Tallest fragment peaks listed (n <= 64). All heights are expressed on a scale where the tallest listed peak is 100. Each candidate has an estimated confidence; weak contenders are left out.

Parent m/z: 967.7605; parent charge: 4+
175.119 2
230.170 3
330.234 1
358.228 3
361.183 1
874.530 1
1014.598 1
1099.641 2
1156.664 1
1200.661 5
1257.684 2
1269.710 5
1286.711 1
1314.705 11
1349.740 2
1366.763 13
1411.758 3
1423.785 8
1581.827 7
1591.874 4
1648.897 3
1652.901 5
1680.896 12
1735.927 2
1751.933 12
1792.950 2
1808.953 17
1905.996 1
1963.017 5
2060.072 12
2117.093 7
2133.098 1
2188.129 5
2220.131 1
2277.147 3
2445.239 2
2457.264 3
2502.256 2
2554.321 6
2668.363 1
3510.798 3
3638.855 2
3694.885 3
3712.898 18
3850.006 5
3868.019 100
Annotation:
y(1) +R	175.119
y(3) +GE	361.183
y(6) +GVK(+229.16)	874.530
y(8) +PQ	1099.641
y(9) +G	1156.664
y(10) +P(+15.99)	1269.710
y(11) +P	1366.763
y(12) +G	1423.785
y(14) +PA	1591.874
y(15) +G	1648.897
y(16) +S	1735.927
y(17) +G	1792.950
y(19) +P(+15.99)G	1963.017
y(20) +P	2060.072
y(21) +G	2117.093
y(22) +A	2188.129
y(25) +P(+15.99)GV	2457.264
y(26) +P	2554.321
y(28) +GG	2668.363
y(34)	3510.798
b(2) +(+229.16)-GA	358.228
b(6)	1014.598
b(8) +GE	1200.661
b(9) +G	1257.684
b(10) +G	1314.705
b(11) +P	1411.758
b(13) +P(+15.99)G	1581.827
b(14) +V	1680.896
b(15) +A	1751.933
b(16) +G	1808.953
b(17) +P	1905.996
b(20) +P(+15.99)GG	2133.098
b(21) +S	2220.131
b(22) +G	2277.147
b(24) +PA	2445.239
b(25) +G	2502.256
y(11)-NH3	1349.740
a(2)	330.234
a(10)	1286.711
a(14)	1652.901
precursor	3868.019
intact tag	230.170
Best match: (+229.16)-GAP(+15.99)GEK(+229.16)GEGGPP(+15.99)GVAGPP(+15.99)GGSGPAGPP(+15.99)GPQGVK(+229.16)GER
Confidence: 0.70
Close rivals: none in contention
Neutral mass: 3867.013 Da

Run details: The sample derives from Homo sapiens. Recorded for this sample: material: esophageal biopsy; multiplexed: Barrett's esophagus, paired adjacent normal and non-Barrett's control biopsies. Proteolysis was carried out with trypsin. Instrument | Q Exactive HF-X. The software merged each recognised isotope cluster into one peak at charge 1.